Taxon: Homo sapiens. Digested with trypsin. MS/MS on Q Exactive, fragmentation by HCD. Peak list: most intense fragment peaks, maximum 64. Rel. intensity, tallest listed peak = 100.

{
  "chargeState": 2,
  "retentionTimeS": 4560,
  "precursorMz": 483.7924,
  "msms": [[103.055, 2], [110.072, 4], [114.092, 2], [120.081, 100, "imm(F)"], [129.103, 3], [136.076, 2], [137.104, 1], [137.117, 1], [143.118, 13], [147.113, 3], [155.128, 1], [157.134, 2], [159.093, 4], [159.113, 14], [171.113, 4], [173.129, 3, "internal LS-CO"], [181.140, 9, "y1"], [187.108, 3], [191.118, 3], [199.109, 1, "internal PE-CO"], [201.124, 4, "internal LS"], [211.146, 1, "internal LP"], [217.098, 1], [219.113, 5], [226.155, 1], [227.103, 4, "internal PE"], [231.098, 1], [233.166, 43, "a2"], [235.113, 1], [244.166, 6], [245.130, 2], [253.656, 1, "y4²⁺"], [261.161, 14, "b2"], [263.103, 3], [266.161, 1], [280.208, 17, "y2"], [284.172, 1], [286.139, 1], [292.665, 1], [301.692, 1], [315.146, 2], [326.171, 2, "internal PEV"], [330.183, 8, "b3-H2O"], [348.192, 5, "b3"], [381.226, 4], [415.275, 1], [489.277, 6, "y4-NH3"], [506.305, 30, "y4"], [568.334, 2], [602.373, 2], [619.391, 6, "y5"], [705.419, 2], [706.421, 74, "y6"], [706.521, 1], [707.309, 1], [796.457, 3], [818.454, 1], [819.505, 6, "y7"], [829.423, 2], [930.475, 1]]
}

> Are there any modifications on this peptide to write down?
Yes. Reportable: a heavy SILAC label on R8.

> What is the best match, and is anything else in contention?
{"FLSLPEVR[Label:13C(6)]": "very strong"}

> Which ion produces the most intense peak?
m/z 120.081 is imm(F): the immonium ion of phenylalanine.

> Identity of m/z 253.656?
For m/z 253.656, the assignment is y4²⁺: the last 4 residues (PEVR), charge 2+.